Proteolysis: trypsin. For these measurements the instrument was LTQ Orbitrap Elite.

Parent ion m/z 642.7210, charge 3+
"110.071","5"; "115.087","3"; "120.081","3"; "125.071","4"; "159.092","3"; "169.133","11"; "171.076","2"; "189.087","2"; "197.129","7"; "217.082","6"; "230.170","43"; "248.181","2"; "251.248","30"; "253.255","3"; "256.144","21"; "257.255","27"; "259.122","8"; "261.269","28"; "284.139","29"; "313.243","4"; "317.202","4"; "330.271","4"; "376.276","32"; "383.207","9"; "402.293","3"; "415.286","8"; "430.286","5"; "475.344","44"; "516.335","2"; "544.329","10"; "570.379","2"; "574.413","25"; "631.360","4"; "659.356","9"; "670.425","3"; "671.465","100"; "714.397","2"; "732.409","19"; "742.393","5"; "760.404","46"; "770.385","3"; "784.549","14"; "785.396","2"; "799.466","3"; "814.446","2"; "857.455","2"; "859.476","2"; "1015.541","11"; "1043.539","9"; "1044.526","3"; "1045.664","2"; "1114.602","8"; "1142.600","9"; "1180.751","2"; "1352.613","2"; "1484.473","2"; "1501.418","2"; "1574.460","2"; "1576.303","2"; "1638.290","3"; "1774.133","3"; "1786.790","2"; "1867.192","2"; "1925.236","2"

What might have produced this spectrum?
TDEGK[TMT6plex]PWVLPVVK[TMT6plex], 99%

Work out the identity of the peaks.
immonium W 159.09 | int(PV-CO) 169.13 | a2+ 189.09 | int(PV) 197.13 | b2+ 217.08 | intact tag 230.17 | int(PW-CO) 256.14 | int(PW) 284.14 | y1+ 376.28 | int(PWV) 383.21 | int(GK[TMT6plex]) 415.29 | y2+ 475.34 | int(EGK[TMT6plex]) 544.33 | y3+ 574.41 | int(DEGK[TMT6plex]) 659.36 | y4+ 671.47 | a5+ 732.41 | b5-H2O+ 742.39 | b5+ 760.40 | y5+ 784.55 | b6+ 857.46 | a7+ 1015.54 | b7+ 1043.54 | a8+ 1114.60 | b8+ 1142.60